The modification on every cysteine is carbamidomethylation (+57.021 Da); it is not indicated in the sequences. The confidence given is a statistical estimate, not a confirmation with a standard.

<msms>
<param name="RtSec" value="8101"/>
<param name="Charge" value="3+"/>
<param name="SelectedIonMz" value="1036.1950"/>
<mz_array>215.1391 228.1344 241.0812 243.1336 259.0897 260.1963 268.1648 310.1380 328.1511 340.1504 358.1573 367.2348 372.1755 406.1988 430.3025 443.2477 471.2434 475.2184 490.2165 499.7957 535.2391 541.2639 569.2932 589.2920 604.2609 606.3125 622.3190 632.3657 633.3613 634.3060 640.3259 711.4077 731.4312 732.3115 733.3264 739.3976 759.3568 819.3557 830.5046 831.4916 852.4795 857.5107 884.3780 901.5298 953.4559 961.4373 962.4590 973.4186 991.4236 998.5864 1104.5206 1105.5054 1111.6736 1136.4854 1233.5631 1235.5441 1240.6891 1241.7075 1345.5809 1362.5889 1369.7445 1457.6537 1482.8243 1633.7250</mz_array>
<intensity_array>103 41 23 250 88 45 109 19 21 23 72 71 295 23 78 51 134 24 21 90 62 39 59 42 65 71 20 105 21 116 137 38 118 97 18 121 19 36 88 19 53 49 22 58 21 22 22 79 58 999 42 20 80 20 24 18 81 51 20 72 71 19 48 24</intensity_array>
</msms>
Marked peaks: {"a2": 215.1391, "internal EE-H2O": 241.0812, "b2": 243.1336, "internal EE": 259.0897, "y2": 260.1963, "internal PAV": 268.1648, "internal PTE-H2O": 310.1380, "internal PTE": 328.1511, "internal EEV-H2O": 340.1504, "internal EEV": 358.1573, "internal PAVV": 367.2348, "b3": 372.1755, "y4": 430.3025, "a4": 443.2477, "b4": 471.2434, "internal PTEF": 475.2184, "y10^2+": 499.7957, "internal PAVVSD": 569.2932, "internal PTEFE": 604.2609, "a5": 606.3125, "y6": 632.3657, "b5": 634.3060, "y7": 731.4312, "y8": 830.5046, "y9": 901.5298, "b8": 961.4373, "y10": 998.5864, "y11": 1111.6736, "y13": 1369.7445, "y14": 1482.8243}
Possible identities:
1. LEEVYPTEFEQSTALEEIPAVVSDAVIK (99%)
Molecular formula: C140H220N30O49
Precursor error: -0.4 ppm
Share of listed intensity explained: 70%
Protein match: Phosphoribosylformylglycinamidine synthase, (FGAM synthase) (purL, Q8DWL5)
Position in protein: 942-969
Protein's organism: Streptococcus mutans
Observed mass: 3105.563 Da
Stretches of unproven order: L1-E2, P6-E8, F9-A14, S23-D24, A25-V26, I27-K28

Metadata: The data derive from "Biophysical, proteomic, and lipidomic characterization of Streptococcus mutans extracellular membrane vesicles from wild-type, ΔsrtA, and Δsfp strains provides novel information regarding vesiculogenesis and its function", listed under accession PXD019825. The sample analysed here came from Streptococcus mutans serotype C. Sample details: material: cytoplasmic membrane; medium: Terleckyj defined medium; genotype: srtA deletion. Digestion of the proteins employed trypsin. Instrument used: Q Exactive HF.